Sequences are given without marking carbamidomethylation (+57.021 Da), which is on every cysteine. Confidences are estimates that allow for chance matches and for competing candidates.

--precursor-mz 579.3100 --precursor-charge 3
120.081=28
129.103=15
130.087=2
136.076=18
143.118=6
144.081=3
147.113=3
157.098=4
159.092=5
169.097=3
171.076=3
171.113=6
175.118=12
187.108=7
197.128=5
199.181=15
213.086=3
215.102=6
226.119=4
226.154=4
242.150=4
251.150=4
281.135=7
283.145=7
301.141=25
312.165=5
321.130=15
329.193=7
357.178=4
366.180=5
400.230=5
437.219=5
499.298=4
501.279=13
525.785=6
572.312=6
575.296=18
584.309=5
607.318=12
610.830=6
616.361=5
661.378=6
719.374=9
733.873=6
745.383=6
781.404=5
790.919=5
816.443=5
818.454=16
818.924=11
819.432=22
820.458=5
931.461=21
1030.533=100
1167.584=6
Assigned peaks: none made
Proposed peptides: no peptide assigned
Observed mass: 1734.908 Da

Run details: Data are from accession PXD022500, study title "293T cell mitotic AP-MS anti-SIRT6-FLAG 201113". Sampled organism(s): Homo sapiens. Recorded for this sample: strain: HEK293T; material: cells; treatment: paclitaxel (mitotic arrest); time: mitosis; medium: DMEM with 10% fetal bovine serum; extract: anti-FLAG immunoprecipitation, in-gel digest. Peptides were generated by digestion with trypsin. Which instrument and fragmentation? Q Exactive HF and HCD.